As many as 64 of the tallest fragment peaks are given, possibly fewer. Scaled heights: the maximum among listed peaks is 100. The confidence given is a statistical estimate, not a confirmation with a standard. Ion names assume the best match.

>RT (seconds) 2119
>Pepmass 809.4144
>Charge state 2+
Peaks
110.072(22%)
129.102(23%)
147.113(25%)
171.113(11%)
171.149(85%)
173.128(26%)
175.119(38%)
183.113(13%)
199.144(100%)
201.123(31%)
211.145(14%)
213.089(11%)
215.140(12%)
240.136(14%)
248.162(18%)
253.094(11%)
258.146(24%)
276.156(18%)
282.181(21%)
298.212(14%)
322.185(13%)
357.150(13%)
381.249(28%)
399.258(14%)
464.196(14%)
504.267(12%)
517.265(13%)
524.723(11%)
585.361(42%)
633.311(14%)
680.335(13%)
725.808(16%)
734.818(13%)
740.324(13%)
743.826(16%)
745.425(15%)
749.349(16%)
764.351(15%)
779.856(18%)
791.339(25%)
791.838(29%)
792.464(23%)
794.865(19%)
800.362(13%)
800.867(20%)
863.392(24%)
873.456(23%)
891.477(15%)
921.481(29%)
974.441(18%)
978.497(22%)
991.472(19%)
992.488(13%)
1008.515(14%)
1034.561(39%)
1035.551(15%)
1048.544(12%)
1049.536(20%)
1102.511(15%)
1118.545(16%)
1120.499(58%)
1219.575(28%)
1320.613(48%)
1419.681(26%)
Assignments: 199.144 -> b2, 171.149 -> a2, 1120.499 -> y9, 1320.613 -> y11, 201.123 -> int(VT), 1219.575 -> y10, 381.249 -> b4-H2O, 1419.681 -> y12, 173.128 -> int(VT-CO), 147.113 -> y1, 258.146 -> y2-H2O, 863.392 -> y7, 129.102 -> y1-H2O, 991.472 -> y8, 974.441 -> y8-NH3, 276.156 -> y2, 1102.511 -> y9-H2O, 298.212 -> b3, 633.311 -> y5, 399.258 -> b4, 183.113 -> int(VT-H2O), 504.267 -> y4
Leading candidate: VVVTVEQTEEDLEK
Conf.: 99%
Modifications: none
Cleavages seen: 10 of 13
Protein match: Serine palmitoyltransferase 1 (SPTLC1, Q3MHG1)
Residues: 446-459
Species: Bos taurus
Neutral mass: 1616.814 Da
Stretches of unproven order: T8-E9, D11-L12

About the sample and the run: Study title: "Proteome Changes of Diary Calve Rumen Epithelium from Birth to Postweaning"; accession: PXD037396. The sample under study is from Bos taurus. Experimental condition: strain: Holstein; material: rumen epithelium. Proteins were cut into peptides with trypsin. Acquisition details: instrument Q Exactive HF, fragmentation HCD.